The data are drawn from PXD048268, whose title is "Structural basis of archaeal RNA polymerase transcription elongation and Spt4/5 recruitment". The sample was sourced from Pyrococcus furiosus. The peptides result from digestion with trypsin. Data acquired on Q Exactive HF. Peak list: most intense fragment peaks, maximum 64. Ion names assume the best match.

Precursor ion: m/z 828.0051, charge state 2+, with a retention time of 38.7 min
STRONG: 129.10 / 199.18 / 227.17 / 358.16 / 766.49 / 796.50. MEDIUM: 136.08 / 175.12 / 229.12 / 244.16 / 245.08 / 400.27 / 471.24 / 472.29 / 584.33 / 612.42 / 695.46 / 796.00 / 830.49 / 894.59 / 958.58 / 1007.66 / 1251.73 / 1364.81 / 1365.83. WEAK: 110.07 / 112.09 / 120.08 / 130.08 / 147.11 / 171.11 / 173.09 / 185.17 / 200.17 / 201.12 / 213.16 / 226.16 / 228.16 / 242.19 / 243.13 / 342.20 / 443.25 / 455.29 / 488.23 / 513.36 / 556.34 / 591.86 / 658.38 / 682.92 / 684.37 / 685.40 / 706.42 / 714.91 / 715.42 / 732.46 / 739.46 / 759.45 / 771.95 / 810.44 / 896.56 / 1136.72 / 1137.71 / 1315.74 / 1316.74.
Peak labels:
112.09 Imm-R-NH3
129.10 y_1-H2O
147.11 y_1
199.18 a_2
226.16 y_2-H2O
227.17 b_2
342.20 int LLD
358.16 int LDE
400.27 y_3
455.29 b_4
471.24 int LLDE
513.36 y_4
584.33 b_5
591.86 y_10-H2O^2
612.42 y_5
658.38 y_11^2
682.92 y_12-CH4SO^2
695.46 y_6-CH4SO
706.42 b_12^2
714.91 y_12^2
759.45 y_6
766.49 y_7-CH4SO
796.00 parent-CH4SO^2
796.50 parent-CH4SO^2 isotope
830.49 y_7
894.59 y_8-CH4SO
896.56 b_8
958.58 y_8
1136.72 y_10-CH4SO
1315.74 y_11
1316.74 y_11 isotope
Top hit: LLLDELKAM[Oxidation]VIRPK (confidence 99%)
Mods: oxidation on M9
Formula: C75H135N19O20S
Calculated monoisotopic mass: 1653.9851 Da
Precursor error: +6.3 ppm
Species: Pyrococcus furiosus
Precursor neutral mass: 1653.996 Da
Stretches of unproven order: none